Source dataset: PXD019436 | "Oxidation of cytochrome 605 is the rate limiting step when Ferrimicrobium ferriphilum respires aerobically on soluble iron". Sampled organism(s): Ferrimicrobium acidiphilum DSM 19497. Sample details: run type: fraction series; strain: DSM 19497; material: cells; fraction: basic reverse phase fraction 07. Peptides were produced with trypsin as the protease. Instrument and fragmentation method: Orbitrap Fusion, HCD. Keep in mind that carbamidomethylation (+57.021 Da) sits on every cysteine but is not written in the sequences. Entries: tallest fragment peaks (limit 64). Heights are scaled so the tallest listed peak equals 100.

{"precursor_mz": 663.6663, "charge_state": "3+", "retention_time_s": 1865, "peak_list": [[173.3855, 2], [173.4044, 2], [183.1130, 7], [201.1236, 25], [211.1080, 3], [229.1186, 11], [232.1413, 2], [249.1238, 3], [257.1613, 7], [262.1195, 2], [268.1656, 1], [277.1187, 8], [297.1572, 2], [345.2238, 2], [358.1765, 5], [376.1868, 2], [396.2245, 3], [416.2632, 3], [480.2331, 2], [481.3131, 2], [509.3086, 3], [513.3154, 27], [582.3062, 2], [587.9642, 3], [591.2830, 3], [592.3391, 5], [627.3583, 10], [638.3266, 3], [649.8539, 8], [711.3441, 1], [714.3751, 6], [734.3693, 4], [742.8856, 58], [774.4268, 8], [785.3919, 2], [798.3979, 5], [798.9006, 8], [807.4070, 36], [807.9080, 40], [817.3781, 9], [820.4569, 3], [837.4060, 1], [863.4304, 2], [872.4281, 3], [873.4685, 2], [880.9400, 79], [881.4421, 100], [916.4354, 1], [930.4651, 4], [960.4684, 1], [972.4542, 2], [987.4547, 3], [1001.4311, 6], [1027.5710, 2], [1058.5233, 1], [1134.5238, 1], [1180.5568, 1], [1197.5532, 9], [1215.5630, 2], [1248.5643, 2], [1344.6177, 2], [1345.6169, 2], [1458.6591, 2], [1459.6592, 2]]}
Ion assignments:
201.1236 a2+
211.1080 b2-H2O+
229.1186 b2+
232.1413 y2+
249.1238 internal-FE-CO
257.1613 y5++
262.1195 internal-FN
277.1187 internal-FE
345.2238 y3+
358.1765 b3-H2O+
376.1868 b3+
396.2245 internal-NPAI
416.2632 y4+
513.3154 y5+
592.3391 y11++
627.3583 y6+
649.8539 y12++
714.3751 y13++
734.3693 y14-NH3++
742.8856 y14++
774.4268 y7+
798.3979 y15-H2O++
798.9006 y15-NH3++
807.4070 y15++
807.9080 y15++ M+1
872.4281 y16-NH3++
880.9400 y16++
881.4421 y16++ M+1
1001.4311 b9-H2O+
1027.5710 y10+
1197.5532 b11-H2O+
1215.5630 b11+
1344.6177 b12-H2O+
1345.6169 b12-NH3+
1458.6591 b13-H2O+
1459.6592 b13-NH3+
Possible peptides:
1. EVFEGEDRGPVFNPAIGR | 99%
Mods: none; Calculated mass: 1987.9752 Da; Explained intensity: 88%; Source protein: methylmalonate-semialdehyde dehydrogenase (CoA acylating) (bauC, A0A0D8FXH6); Location: 14-31